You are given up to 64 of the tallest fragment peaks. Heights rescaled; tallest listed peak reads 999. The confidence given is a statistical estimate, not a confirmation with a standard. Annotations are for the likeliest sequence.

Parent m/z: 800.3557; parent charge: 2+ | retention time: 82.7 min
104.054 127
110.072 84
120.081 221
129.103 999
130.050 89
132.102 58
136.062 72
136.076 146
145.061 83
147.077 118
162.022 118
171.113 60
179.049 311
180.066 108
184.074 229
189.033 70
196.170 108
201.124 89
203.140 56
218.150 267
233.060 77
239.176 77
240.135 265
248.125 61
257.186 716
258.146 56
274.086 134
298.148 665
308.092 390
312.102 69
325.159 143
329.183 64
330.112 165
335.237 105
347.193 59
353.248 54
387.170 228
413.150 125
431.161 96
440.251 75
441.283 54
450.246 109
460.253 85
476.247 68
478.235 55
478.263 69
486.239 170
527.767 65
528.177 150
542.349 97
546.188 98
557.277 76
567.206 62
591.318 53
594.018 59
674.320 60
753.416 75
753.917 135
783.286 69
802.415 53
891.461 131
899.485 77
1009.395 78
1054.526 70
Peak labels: 104.054 is imm. M; 136.076 is imm. Y; 201.124 is y2-NH3; 218.150 is y2; 312.102 is b3-H2O; 329.183 is y3-H2O; 330.112 is b3; 347.193 is y3; 413.150 is b4-H2O; 431.161 is b4; 478.235 is y4; 527.767 is y9²⁺; 528.177 is b5-H2O; 546.188 is b5; 591.318 is y5; 891.461 is y8; 1009.395 is b9; 1054.526 is y9
Proposed peptide: (pyro)-QSMTDYGKDLMEKA [0.99]
Chemical formula: C67H106N16O25S2
Precursor mass error: +0.8 ppm
Explained intensity: 21%
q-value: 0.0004
Protein match: Apolipoprotein A-II (Apoa2, P09813)
Location: 39-52
Residues the ladder does not order: Q1-M3, G7-D9, K13-A14

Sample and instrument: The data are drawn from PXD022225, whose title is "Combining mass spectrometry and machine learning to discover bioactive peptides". Source species: Mus musculus. Undigested sample; no protease applied. MS2 fragmentation method: HCD.